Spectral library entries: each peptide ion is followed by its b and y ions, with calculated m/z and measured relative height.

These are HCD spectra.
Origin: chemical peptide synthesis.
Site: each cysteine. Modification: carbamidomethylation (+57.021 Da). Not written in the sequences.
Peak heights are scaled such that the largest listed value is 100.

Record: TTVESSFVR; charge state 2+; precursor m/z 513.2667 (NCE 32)
Masse 175.119 Int. 12 "y1"
Masse 203.103 Int. 35 "b2"
Masse 274.187 Int. 3 "y2"
Masse 302.171 Int. 1 "b3"
Masse 421.256 Int. 4 "y3"
Masse 431.214 Int. 2 "b4"
Masse 508.288 Int. 14 "y4"
Masse 595.320 Int. 70 "y5"
Masse 724.362 Int. 100 "y6"
Masse 823.431 Int. 88 "y7"
Masse 924.479 Int. 6 "y8"

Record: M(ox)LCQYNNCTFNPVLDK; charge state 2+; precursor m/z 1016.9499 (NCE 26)
Masse 147.113 Int. 10 "y1"
Masse 261.127 Int. 19 "b2"
Masse 262.140 Int. 37 "y2"
Masse 375.224 Int. 46 "y3"
Masse 421.157 Int. 34 "b3"
Masse 474.292 Int. 5 "y4"
Masse 549.216 Int. 22 "b4"
Masse 571.345 Int. 100 "y5"
Masse 685.388 Int. 38 "y6"
Masse 712.279 Int. 23 "b5"
Masse 806.875 Int. 4 "y13^2"
Masse 826.322 Int. 9 "b6"
Masse 832.456 Int. 14 "y7"
Masse 886.890 Int. 31 "y14^2"
Masse 933.504 Int. 24 "y8"
Masse 940.365 Int. 10 "b7"
Masse 943.432 Int. 2 "y15^2"
Masse 1093.535 Int. 23 "y9"
Masse 1100.396 Int. 6 "b8"
Masse 1201.443 Int. 2 "b9"
Masse 1207.578 Int. 27 "y10"
Masse 1321.620 Int. 43 "y11"
Masse 1348.512 Int. 5 "b10"
Masse 1462.555 Int. 14 "b11"
Masse 1484.684 Int. 26 "y12"
Masse 1612.742 Int. 9 "y13"
Masse 1658.676 Int. 2 "b13"
Masse 1772.773 Int. 2 "y14"

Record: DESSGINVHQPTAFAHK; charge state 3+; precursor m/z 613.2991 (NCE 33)
Masse 147.113 Int. 12 "y1"
Masse 245.077 Int. 100 "b2"
Masse 284.172 Int. 29 "y2"
Masse 332.109 Int. 14 "b3"
Masse 355.209 Int. 12 "y3"
Masse 386.211 Int. 4 "y7^2"
Masse 476.162 Int. 1 "b5"
Masse 502.277 Int. 9 "y4"
Masse 518.770 Int. 19 "y9^2"
Masse 568.304 Int. 8 "y10^2"
Masse 573.314 Int. 9 "y5"
Masse 589.246 Int. 1 "b6"
Masse 625.325 Int. 30 "y11^2"
Masse 681.867 Int. 9 "y12^2"
Masse 710.378 Int. 33 "y13^2"
Masse 753.894 Int. 27 "y14^2"
Masse 771.415 Int. 65 "y7"
Masse 797.410 Int. 70 "y15^2"
Masse 899.473 Int. 9 "y8"
Masse 1036.532 Int. 28 "y9"
Masse 1249.644 Int. 4 "y11"

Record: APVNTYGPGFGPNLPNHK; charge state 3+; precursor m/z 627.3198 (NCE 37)
Masse 147.113 Int. 4 "y1"
Masse 169.097 Int. 28 "b2"
Masse 268.166 Int. 3 "b3"
Masse 284.172 Int. 28 "y2"
Masse 382.208 Int. 10 "b4"
Masse 398.215 Int. 5 "y3"
Masse 410.227 Int. 10 "y7^2"
Masse 438.738 Int. 10 "y8^2"
Masse 483.256 Int. 11 "b5"
Masse 495.267 Int. 100 "y4"
Masse 589.309 Int. 3 "y11^2"
Masse 608.352 Int. 23 "y5"
Masse 617.820 Int. 4 "y12^2"
Masse 646.320 Int. 4 "b6"
Masse 703.341 Int. 22 "b7"
Masse 722.394 Int. 20 "y6"
Masse 819.447 Int. 33 "y7"
Masse 857.415 Int. 18 "b9"
Masse 876.469 Int. 39 "y8"
Masse 1023.537 Int. 5 "y9"
Masse 1080.558 Int. 8 "y10"
Masse 1177.611 Int. 10 "y11"

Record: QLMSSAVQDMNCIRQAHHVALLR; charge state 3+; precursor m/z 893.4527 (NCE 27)
Masse 175.119 Int. 12 "y1"
Masse 242.150 Int. 37 "b2"
Masse 373.190 Int. 20 "b3"
Masse 794.436 Int. 12 "y13^2"
Masse 859.956 Int. 28 "y14^2"
Masse 917.470 Int. 28 "y15^2"
Masse 981.499 Int. 74 "y16^2"
Masse 1031.033 Int. 67 "y17^2"
Masse 1066.552 Int. 48 "y18^2"
Masse 1110.068 Int. 33 "y19^2"
Masse 1153.584 Int. 100 "y20^2"
Masse 1219.104 Int. 98 "y21^2"

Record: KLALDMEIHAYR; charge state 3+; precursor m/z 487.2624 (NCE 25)
Masse 175.119 Int. 4 "y1"
Masse 242.186 Int. 8 "b2"
Masse 273.643 Int. 21 "y4^2"
Masse 313.223 Int. 2 "b3"
Masse 330.185 Int. 28 "y5^2"
Masse 338.182 Int. 6 "y2"
Masse 394.706 Int. 2 "y6^2"
Masse 401.212 Int. 2 "b7^2"
Masse 409.219 Int. 23 "y3"
Masse 426.307 Int. 2 "b4"
Masse 460.226 Int. 27 "y7^2"
Masse 517.740 Int. 15 "y8^2"
Masse 526.284 Int. 9 "b9^2"
Masse 541.334 Int. 12 "b5"
Masse 546.278 Int. 28 "y4"
Masse 561.802 Int. 2 "b10^2"
Masse 574.282 Int. 23 "y9^2"
Masse 609.800 Int. 100 "y10^2"
Masse 659.362 Int. 11 "y5"
Masse 666.342 Int. 69 "y11^2"
Masse 672.375 Int. 3 "b6"
Masse 788.405 Int. 5 "y6"
Masse 801.417 Int. 16 "b7"
Masse 914.502 Int. 7 "b8"
Masse 919.445 Int. 3 "y7"
Masse 1034.472 Int. 6 "y8"
Masse 1147.556 Int. 2 "y9"

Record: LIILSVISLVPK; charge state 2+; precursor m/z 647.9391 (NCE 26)
Masse 147.113 Int. 14 "y1"
Masse 227.175 Int. 97 "b2"
Masse 244.166 Int. 45 "y2"
Masse 340.259 Int. 84 "b3"
Masse 656.434 Int. 41 "y6"
Masse 755.503 Int. 40 "y7"
Masse 842.535 Int. 100 "y8"
Masse 955.619 Int. 53 "y9"
Masse 1068.703 Int. 68 "y10"

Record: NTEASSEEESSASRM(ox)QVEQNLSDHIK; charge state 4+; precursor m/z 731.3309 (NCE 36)
Masse 147.113 Int. 25 "y1"
Masse 216.098 Int. 100 "b2"
Masse 260.197 Int. 22 "y2"
Masse 345.140 Int. 31 "b3"
Masse 397.256 Int. 54 "y3"
Masse 503.210 Int. 6 "b5"
Masse 512.283 Int. 7 "y4"
Masse 599.315 Int. 56 "y5"
Masse 712.399 Int. 33 "y6"
Masse 807.371 Int. 6 "y21^3"
Masse 826.442 Int. 42 "y7"
Masse 850.923 Int. 18 "y14^2"
Masse 886.441 Int. 31 "y15^2"
Masse 929.957 Int. 34 "y16^2"
Masse 954.500 Int. 31 "y8"
Masse 973.473 Int. 77 "y17^2"
Masse 1037.995 Int. 25 "y18^2"
Masse 1083.543 Int. 39 "y9"
Masse 1102.516 Int. 31 "y19^2"